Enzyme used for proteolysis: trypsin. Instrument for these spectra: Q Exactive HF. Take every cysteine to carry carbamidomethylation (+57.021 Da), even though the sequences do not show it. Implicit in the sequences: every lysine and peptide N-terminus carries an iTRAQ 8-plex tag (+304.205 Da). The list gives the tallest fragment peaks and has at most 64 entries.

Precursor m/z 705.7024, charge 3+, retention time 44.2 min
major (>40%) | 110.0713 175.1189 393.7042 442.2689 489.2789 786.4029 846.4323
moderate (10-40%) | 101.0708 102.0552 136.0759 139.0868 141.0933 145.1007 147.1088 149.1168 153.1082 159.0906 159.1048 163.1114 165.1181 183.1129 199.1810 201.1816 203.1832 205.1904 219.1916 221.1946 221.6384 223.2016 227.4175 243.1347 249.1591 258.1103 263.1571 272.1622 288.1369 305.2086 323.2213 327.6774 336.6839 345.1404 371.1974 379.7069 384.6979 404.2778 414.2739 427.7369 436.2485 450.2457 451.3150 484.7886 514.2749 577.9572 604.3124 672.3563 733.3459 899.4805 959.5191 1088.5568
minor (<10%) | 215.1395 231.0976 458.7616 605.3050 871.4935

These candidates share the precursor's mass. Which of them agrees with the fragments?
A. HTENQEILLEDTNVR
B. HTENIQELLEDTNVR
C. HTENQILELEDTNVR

Candidate B. Per candidate, the matched b and y ions number 13 for A, 17 for B and 14 for C.

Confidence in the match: high
Marked peaks:
101.0708 imm Q
102.0552 imm E
110.0713 imm H
175.1189 y_1
215.1395 internal-EL-CO
221.6384 b_1++
231.0976 internal-TE
243.1347 internal-EL
258.1103 internal-QE
263.1571 b_2-H2O++
272.1622 b_2++
327.6774 b_3-H2O++
336.6839 b_3++
345.1404 internal-TEN
371.1974 y_3-NH3
384.6979 b_4-H2O++
393.7042 b_4++
414.2739 a_1
442.2689 b_1
450.2457 b_5++
489.2789 y_4
514.2749 b_6++
604.3124 y_5
672.3563 b_3
733.3459 y_6
786.4029 b_4
846.4323 y_7
871.4935 a_5
899.4805 b_5
959.5191 y_8
1088.5568 y_9